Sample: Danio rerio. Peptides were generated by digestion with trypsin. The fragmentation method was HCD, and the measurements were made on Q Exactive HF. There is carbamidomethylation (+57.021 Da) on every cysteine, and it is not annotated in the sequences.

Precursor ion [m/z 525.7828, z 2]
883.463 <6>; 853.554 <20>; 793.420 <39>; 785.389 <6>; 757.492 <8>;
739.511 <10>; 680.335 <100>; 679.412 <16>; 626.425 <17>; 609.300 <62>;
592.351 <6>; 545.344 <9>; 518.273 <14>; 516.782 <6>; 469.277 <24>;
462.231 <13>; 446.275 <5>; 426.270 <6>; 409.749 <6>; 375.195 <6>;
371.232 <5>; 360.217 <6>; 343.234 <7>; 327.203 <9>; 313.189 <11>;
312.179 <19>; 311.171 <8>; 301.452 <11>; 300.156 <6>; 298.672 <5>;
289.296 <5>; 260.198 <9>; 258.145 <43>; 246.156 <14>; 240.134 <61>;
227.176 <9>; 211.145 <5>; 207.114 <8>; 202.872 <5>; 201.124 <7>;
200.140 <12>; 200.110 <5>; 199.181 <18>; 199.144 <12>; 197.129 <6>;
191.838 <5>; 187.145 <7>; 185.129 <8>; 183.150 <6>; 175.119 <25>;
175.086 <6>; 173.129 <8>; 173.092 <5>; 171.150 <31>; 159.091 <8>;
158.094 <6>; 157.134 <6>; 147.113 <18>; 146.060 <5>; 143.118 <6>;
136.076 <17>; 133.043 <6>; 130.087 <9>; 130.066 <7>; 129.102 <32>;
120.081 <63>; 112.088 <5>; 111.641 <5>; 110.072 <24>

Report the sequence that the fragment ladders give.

The precursor appears at m/z 525.7828 with charge 2+; its neutral mass is 1049.551 Da.

For the y series, read from the C-terminus and start from water plus a proton (19.018):
y1 175.119: +156.101 = R
y2 246.156: +71.037 = A
y3 375.195: +129.039 = E
y4 462.231: +87.036 = S
y5 609.300: +147.069 = F
y6 680.335: +71.035 = A
y7 793.420: +113.085 = L/I
The gap from the last y ion to the whole peptide (MH+) is 257.14, which corresponds to possibly E + K, or R + T

b-ion series, N-terminus onward, starting at 1.007 (a proton):
b(n) 258.145: +257.138 = possibly E + K, or R + T
b(n) 371.232: +113.087 = L/I

So far the sequence reads (257.138 Da)LAFSEAR, with masses in place of the unread parts. L = Leu or Ile.

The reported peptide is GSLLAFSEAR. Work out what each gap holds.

The gap of 257.138 is GSL, calculated 257.138.
The peptide's calculated mass is 1049.551 Da.

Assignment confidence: 99%
Assigned peaks: 112.088 = imm R-NH3, 120.081 = imm F, 157.134 = internal-LA-CO, 158.094 = y1-NH3, 173.129 = internal-SL-CO, 175.119 = y1, 185.129 = internal-LA, 199.181 = internal-LL-CO, 201.124 = internal-SL, 227.176 = internal-LL, 240.134 = b3-H2O, 246.156 = y2, 258.145 = b3, 343.234 = a4, 371.232 = b4, 375.195 = y3, 462.231 = y4, 516.782 = prec-H2O^2+, 609.300 = y5, 680.335 = y6, 793.420 = y7